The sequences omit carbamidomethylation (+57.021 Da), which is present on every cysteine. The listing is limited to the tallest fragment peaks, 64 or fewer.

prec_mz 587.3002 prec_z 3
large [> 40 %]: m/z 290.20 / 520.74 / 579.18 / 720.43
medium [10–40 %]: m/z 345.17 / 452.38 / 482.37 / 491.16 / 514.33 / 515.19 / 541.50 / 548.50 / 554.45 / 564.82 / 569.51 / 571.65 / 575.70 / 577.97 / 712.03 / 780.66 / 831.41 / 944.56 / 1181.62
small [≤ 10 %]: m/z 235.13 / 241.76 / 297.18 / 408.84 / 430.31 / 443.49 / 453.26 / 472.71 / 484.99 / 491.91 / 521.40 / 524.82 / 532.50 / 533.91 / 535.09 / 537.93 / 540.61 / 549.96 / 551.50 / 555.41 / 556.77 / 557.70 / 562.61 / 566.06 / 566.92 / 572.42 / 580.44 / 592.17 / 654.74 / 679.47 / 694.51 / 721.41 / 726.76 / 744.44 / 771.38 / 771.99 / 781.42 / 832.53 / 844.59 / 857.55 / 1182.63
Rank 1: VTHDLLHSYDPHIGR (confidence 99%)
Modifications: none
Chemical formula: C78H118N24O23
Monoisotopic mass: 1758.8802 Da
Precursor mass error: -0.8 ppm
Matched intensity: 45%
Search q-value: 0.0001
Source protein: Uncharacterized protein (Tb09.160.4750, Q38ET1)
Position in protein: 117-131
Organism: Trypanosoma brucei
Peak labels: y13^3 = 520.74 | y5^2 = 290.20 | y14^3 = 554.45 | y13^2 = 780.66 | y12^2 = 712.03 | y9^2 = 541.50 | y14^2 = 831.41 | b10 = 1181.62 | y3 = 345.17 | b8^2 = 452.38 | y4 = 482.37 | y8 = 944.56 | b9^2 = 533.91 | y8^2 or b12^3 = 472.71 | y6 = 694.51 | y4^2 = 241.76 | b9-H2O^2 = 524.82 | b10+i = 1182.63 | b6 = 679.47 | b7^2 = 408.84 | y7 = 857.55

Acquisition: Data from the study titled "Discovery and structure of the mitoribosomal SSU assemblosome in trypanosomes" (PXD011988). The biological material was derived from Trypanosoma brucei brucei TREU927. Conditions of this sample: strain: TREU927; material: affinity-purified mitoribosomal small subunit assembly intermediate. The digest was prepared with trypsin. Data acquired on LTQ Orbitrap Elite. The fragment scans are low resolution (about ±0.5 m/z).